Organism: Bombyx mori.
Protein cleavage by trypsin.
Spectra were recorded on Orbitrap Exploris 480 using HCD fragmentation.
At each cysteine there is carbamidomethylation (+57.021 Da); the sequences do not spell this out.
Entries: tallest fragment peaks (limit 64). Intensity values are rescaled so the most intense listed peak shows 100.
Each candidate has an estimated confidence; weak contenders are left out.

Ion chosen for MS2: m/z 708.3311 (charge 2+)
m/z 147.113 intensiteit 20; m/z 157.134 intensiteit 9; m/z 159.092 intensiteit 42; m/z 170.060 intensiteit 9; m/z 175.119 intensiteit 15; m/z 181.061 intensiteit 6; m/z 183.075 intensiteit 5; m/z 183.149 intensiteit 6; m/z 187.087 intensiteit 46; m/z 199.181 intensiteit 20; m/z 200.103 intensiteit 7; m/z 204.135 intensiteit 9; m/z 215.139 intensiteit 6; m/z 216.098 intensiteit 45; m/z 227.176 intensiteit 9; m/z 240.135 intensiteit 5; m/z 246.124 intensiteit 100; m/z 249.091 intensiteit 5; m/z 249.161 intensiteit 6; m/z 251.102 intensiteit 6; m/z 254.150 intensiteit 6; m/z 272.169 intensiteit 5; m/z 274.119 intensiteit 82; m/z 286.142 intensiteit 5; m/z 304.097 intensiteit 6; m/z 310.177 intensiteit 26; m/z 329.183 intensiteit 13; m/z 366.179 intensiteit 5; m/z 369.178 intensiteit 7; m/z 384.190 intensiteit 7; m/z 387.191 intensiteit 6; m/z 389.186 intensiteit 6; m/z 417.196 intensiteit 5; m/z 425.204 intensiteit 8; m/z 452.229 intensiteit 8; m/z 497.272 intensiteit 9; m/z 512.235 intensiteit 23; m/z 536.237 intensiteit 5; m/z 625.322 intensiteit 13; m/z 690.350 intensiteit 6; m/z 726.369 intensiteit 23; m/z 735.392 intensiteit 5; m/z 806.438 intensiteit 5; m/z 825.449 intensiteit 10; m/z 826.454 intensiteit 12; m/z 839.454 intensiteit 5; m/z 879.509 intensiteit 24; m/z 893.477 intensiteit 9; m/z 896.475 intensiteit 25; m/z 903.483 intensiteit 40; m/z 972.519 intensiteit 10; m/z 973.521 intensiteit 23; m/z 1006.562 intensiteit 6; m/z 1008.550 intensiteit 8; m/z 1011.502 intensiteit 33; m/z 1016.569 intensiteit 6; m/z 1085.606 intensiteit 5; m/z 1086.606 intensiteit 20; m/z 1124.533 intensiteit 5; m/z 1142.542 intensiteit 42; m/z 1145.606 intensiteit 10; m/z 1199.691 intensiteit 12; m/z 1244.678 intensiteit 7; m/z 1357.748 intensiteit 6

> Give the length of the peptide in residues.
12 residues long.

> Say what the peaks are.
y1 147.113; y2 310.177; y3 425.204; y4 512.235; y5 625.322; y6 726.369; y7 839.454; y8 896.475; y9 1011.502; y10 1142.542; b2 274.119; y10-H2O 1124.533; a2 246.124; internal-LT 215.139; internal-DGL 286.142; internal-MDG 304.097; internal-DGLT 387.191; W immonium 159.092

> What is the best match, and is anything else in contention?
{"SWMDGLTLSDYK": "near certain"}

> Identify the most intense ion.
Assignment for m/z 246.124: a2, i.e. the first 2 residues (SW), charge 1+, minus CO.